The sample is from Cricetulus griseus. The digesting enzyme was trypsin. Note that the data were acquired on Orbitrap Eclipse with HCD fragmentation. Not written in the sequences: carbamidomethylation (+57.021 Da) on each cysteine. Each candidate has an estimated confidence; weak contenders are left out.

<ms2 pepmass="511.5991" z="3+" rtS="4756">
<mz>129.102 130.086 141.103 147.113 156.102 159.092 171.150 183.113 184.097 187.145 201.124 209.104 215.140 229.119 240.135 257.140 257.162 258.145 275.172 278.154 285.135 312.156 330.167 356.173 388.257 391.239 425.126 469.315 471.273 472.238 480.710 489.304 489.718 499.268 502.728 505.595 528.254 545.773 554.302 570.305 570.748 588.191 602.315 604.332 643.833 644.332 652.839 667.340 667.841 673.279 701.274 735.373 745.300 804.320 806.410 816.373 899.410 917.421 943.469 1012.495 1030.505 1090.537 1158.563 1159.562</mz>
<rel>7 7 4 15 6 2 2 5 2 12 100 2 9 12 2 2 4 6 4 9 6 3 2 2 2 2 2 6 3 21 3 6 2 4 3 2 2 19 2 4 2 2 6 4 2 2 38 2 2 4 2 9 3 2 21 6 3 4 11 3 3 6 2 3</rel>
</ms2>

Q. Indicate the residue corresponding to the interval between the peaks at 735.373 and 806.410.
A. The two peaks differ by 71.037; this matches alanine (A), residue mass 71.037.

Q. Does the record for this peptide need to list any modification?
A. No modification to report.

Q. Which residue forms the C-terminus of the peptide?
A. Lysine, written K.

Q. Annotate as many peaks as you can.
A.
129.10,y1-H2O
130.09,y1-NH3
147.11,y1
187.15,int IT-CO
201.12,a2
209.10,int HA
215.14,int IT
229.12,b2
257.14,int FH-CO
257.16,y2-H2O
258.15,y2-NH3
275.17,y2
285.14,int FH
312.16,b3-H2O
330.17,b3
356.17,int FHA
388.26,y3
472.24,y8(2+)
489.30,y4
499.27,int TLFH
505.60,precursor-H2O(3+)
545.77,y9(2+)
602.32,y10(2+)
604.33,y5
643.83,y11-H2O(2+)
644.33,y11-NH3(2+)
652.84,y11(2+)
735.37,y6
806.41,y7
943.47,y8
1090.54,y9

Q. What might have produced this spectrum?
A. {"DITLFHAMDTLQK": "confident"}

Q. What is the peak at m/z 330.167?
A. m/z 330.167 is assigned as b3, that is, the first 3 residues (DIT), charge 1+.